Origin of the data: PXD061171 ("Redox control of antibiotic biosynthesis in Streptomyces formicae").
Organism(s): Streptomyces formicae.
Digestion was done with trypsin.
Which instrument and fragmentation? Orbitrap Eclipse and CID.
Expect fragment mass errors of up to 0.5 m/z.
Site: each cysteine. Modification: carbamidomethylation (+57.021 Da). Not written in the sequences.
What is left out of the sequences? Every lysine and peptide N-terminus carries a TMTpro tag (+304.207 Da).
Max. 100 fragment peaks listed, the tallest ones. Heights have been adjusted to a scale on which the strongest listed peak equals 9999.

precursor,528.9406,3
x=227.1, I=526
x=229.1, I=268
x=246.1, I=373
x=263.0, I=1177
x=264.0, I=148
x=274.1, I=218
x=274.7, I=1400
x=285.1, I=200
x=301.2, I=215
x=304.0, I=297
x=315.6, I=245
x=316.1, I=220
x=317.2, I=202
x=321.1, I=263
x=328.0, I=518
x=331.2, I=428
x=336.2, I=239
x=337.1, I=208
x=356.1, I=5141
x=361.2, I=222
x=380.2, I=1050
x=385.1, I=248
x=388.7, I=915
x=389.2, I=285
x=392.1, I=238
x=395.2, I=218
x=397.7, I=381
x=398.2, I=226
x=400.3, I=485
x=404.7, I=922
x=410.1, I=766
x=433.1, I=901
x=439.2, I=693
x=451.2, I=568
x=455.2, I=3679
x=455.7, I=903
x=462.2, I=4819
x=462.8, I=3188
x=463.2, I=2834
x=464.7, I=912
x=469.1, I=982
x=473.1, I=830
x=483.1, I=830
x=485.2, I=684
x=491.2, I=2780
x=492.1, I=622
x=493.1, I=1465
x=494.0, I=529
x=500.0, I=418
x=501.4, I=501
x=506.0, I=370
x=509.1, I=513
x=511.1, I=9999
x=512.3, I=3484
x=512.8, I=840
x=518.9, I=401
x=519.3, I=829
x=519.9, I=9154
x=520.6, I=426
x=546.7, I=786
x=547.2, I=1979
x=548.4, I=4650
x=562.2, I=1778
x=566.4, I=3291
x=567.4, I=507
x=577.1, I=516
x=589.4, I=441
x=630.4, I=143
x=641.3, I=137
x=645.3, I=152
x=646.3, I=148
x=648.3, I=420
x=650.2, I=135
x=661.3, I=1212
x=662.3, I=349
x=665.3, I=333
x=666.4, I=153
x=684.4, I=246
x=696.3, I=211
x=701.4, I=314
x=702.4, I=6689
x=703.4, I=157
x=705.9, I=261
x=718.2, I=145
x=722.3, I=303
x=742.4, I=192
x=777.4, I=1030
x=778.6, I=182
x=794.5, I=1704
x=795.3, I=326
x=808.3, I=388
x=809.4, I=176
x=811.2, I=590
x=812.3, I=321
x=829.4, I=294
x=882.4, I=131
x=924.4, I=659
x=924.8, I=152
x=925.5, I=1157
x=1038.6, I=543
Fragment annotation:
m/z 304.0: y2 +ER
m/z 433.1: y3 +E
m/z 562.2: y4 +E
m/z 661.3: y5 +V
m/z 331.2: y5 2+
m/z 808.3: y6 +F
m/z 404.7: y6 2+
m/z 469.1: y7 2+ +E
m/z 519.9: y8 2+ +T
m/z 547.2: b2 +EL
m/z 648.3: b3 +T
m/z 777.4: b4 +E
m/z 924.4: b5 +F
m/z 462.8: b5 2+
m/z 512.8: b6 2+ +V
m/z 519.3: a2
m/z 662.3: y5 iso1
m/z 778.6: b4 iso1
m/z 809.4: y6 iso1
Peptide matches:
#1 ELTEFVEEER	near certain, 99%
Modifications: only the fixed ones | Chemical formula: C63[13C]7H110N14[15N]2O25 | Error: -0.2 ppm | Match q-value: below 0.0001 | Protein match: Uracil-DNA glycosylase (ung, A0A291Q3N1) | Position in protein: 26-35 | Organism: Streptomyces formicae | Order not shown by the fragments: E1-L2, E9-R10